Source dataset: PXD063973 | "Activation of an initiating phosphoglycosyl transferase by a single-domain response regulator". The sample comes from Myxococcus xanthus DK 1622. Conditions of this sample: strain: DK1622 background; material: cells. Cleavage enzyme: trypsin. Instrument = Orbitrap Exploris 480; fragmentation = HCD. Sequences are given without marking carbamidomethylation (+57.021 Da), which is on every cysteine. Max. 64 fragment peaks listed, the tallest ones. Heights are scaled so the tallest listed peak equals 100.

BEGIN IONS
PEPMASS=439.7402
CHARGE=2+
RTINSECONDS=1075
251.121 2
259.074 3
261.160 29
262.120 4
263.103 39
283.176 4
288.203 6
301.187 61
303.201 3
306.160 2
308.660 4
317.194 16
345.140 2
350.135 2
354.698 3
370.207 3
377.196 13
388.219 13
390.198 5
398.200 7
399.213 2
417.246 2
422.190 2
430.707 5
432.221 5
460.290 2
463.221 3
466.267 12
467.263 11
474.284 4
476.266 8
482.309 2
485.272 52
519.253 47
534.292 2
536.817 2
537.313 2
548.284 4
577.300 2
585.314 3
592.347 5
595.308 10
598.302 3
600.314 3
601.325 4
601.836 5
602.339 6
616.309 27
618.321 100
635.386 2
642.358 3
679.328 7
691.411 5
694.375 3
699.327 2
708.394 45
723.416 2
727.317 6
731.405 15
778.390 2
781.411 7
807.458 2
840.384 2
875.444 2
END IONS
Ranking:
- FLVSDAAR - confident
Theoretical neutral mass: 877.4658 Da; Bond coverage: 5 of 7; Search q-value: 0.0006; From protein: 2,3-dihydro-2,3-dihydroxybenzoate dehydrogenase (MXAN_3647, Q1D689); Species: Myxococcus xanthus; Stretches of unproven order: A6-R8
Assigned peaks: b2 = 261.160, y3 = 317.194, int SDAA = 345.140, y4 = 432.221, y5 = 519.253, y6-H2O = 600.314, y6 = 618.321, y7 = 731.405
Likely interfering peptide: FVGHDGNIVAMR, charge 3, m/z 439.22; its peaks: y2 = 306.160, y3 = 377.196, y4 = 476.266, b7 = 727.317, y8 = 875.444